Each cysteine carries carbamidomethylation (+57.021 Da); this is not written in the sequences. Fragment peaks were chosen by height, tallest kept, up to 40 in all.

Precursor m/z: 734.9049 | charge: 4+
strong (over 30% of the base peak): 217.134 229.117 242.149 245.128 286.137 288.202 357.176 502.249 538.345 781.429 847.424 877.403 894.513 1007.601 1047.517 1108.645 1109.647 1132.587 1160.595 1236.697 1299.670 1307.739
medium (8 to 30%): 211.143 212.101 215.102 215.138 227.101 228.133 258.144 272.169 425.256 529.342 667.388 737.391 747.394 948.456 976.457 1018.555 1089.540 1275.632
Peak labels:
internal-TL 215.138
internal-LN 228.133
internal-LD 229.117
b3 242.149
internal-GLD 286.137
y2 288.202
b4 357.176
y3 425.256
y4 538.345
y5 667.388
y6 781.429
y7 894.513
y8 1007.601
y9 1108.645
y9 isotope 1109.647
y10 1236.697
y11 1307.739
Possible peptides:
#1 AGLDLVYRPPTDFALAQTLLNELHLR	0.90
Modifications: none
Elemental formula: C134H214N36O38
Mass error: -0.5 ppm
Intensity explained: 55%
Protein: Uncharacterized protein (NITMOv2_1004, A0A0K2G8Z6)
Organism: Nitrospira moscoviensis
Residues the ladder does not order: A1-L3, L5-L15, L25-R26

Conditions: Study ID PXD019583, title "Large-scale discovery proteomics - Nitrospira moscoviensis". The origin of the sample is Nitrospira moscoviensis. Proteins were subjected to digestion with trypsin. Mass spectrometer: Q Exactive.